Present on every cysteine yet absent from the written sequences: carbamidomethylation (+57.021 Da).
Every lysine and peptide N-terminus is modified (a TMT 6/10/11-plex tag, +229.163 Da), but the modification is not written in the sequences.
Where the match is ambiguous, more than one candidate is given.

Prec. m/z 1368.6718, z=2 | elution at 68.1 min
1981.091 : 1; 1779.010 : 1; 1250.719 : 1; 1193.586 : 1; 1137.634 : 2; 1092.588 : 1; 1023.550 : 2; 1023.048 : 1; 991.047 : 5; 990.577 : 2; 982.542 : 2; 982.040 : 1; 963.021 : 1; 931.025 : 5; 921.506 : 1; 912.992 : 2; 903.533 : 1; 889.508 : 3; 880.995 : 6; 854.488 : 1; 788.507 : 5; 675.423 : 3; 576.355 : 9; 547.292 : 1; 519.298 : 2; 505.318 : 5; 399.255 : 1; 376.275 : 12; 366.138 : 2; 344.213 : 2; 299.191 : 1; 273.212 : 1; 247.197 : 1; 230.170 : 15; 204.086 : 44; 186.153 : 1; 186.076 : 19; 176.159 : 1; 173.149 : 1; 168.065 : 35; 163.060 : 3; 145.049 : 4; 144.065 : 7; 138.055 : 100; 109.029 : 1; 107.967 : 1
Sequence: N(HexNAc2Hex3)M(ox)TLFSDLVAEK via the M+2 peak - fairly confident, 90%
PTMs: an N-glycan of composition HexNAc2Hex3 on N1 and oxidation on M2; Formula: C110[13C]8H194N18[15N]2O50S; Monoisotopic mass: 2733.3182 Da; Matched intensity: 83%; Bond coverage: 9 of 11; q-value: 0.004; Protein: Collagen alpha-2(VI) chain (COL6A2, P12110); Protein positions: 785-796; Order taken from the database: M2-T3, F5-S6
Labelled peaks: 376.28 -> y1 +K; 505.32 -> y2 +E; 576.36 -> y3 +A; 675.42 -> y4 +V; 788.51 -> y5 +L; 903.53 -> y6 +D; 1137.63 -> y8 +FS; 1250.72 -> y9 +L; 344.21 -> b1 +N; 138.06 -> oxonium HexNAc fragment; 144.07 -> oxonium HexNAc fragment; 168.07 -> oxonium HexNAc-2H2O; 186.08 -> oxonium HexNAc-H2O; 204.09 -> oxonium HexNAc; 366.14 -> oxonium HexHexNAc; 921.51 -> Y0^2; 1023.05 -> Y1^2; 230.17 -> intact tag; 1023.55 -> Y1^2 iso1

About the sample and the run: Biological source: Homo sapiens. The sample: run type: fraction series; material: corneal stroma tissue (surgical lenticule); clinical group: myopia; tmt channels: low myopia (3 pools) and high myopia (3 pools); fraction: fraction 8. Enzyme used for proteolysis: trypsin. The measurements used Q Exactive as the mass spectrometer and HCD for fragmentation.